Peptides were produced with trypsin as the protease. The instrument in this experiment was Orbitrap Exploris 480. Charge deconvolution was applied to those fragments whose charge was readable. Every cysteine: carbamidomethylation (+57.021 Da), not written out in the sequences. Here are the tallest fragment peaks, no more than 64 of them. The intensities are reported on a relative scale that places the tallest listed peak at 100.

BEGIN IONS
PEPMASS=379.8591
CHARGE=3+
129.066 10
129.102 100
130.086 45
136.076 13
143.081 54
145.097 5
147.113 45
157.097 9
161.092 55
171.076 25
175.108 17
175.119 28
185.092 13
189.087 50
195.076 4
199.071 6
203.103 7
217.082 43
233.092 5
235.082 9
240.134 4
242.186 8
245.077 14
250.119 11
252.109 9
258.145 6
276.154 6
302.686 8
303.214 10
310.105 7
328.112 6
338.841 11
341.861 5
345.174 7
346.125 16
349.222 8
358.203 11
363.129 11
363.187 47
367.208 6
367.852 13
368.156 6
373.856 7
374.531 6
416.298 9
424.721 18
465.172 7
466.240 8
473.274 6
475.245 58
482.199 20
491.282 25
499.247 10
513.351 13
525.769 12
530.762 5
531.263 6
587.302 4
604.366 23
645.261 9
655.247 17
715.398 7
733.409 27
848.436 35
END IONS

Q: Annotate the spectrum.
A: 147.113 [y1], 276.154 [y2], 363.187 [y3], 491.282 [y4], 604.366 [y5], 302.686 [y5^2+], 733.409 [y6], 367.208 [y6^2+], 848.436 [y7], 424.721 [y7^2+], 475.245 [y8^2+], 525.769 [y9^2+], 189.087 [b2], 129.102 [y1-H2O], 130.086 [y1-NH3], 258.145 [y2-H2O], 345.174 [y3-H2O], 473.274 [y4-H2O], 715.398 [y6-H2O], 358.203 [y6-H2O^2+], 466.240 [y8-H2O^2+], 171.076 [b2-H2O], 161.092 [a2], 373.856 [prec-H2O^3+], 175.108 [internal TT-CO], 185.092 [internal TT-H2O], 199.071 [internal TN[Deamidated]-H2O], 203.103 [internal TT], 217.082 [internal TN[Deamidated]], 242.186 [internal LK], 245.077 [internal N[Deamidated]E], 328.112 [internal TN[Deamidated]E-H2O], 346.125 [internal TN[Deamidated]E]

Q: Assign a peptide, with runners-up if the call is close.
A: STTN[Deamidated]ELKSEK
Conf.: confident

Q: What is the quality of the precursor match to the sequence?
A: The expected m/z is 379.8593, making the error -0.6 ppm.